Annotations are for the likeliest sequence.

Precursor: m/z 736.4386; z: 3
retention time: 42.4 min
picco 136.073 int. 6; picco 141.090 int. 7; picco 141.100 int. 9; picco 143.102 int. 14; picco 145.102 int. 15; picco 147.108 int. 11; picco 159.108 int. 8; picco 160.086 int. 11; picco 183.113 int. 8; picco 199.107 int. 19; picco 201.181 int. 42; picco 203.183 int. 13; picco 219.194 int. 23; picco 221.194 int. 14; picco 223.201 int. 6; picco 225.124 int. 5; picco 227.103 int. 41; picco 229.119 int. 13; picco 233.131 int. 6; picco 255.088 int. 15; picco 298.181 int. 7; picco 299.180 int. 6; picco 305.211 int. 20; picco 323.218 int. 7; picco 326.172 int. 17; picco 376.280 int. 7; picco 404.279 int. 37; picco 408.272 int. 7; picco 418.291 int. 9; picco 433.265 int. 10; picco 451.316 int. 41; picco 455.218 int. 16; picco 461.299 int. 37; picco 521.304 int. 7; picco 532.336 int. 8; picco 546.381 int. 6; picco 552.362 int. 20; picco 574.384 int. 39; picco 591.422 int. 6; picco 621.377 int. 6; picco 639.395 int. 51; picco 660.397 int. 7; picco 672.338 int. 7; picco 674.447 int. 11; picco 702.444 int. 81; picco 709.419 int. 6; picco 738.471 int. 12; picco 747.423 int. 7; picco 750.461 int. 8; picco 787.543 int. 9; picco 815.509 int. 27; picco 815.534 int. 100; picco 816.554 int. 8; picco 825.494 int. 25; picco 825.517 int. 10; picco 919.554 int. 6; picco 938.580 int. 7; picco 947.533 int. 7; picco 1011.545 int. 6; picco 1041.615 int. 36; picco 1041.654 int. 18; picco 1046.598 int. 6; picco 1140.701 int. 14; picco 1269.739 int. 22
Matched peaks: int PE-CO 199.107, int PE 227.103, int EV 229.119, cleaved tag 305.211, int PEV 326.172, a1 376.280, b1 404.279, y1 451.316, b2 461.299, y2 552.362, b3 574.384, y3-H2O 621.377, y3 639.395, a4 674.447, b4 702.444, y4 738.471, b5 815.534, y5 825.494, y6 938.580, b7 1041.615, b8 1140.701, b9 1269.739
Best match: (+304.21)-VGIQLPEVELSVSTK(+304.21) - 99%
Theoretical neutral mass: 2206.3034 Da; Intensity explained: 60%; Backbone bonds with an ion: 13 of 14; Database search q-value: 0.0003; Source protein: AHNAK nucleoprotein (Ahnak, E9Q616); Order taken from the database: P6-E7

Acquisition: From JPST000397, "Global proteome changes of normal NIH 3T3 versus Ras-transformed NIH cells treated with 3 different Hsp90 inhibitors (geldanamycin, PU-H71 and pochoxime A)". Species of origin: Mus musculus. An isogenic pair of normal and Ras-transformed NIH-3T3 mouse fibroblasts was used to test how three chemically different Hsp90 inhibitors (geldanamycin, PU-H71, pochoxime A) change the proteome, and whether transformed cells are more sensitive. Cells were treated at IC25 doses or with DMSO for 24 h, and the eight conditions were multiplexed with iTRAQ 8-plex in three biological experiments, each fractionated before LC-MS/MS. The sample: material: cultured fibroblast cells; time: 24 h treatment; medium: DMEM with 10% fetal bovine serum; mixed in run: normal NIH-3T3 and Ras-transformed NIH-3T3 cells treated with vehicle (DMSO), geldanamycin, PU-H71 or pochoxime A. Digestion of the proteins employed trypsin. The spectra were recorded on TripleTOF 5600.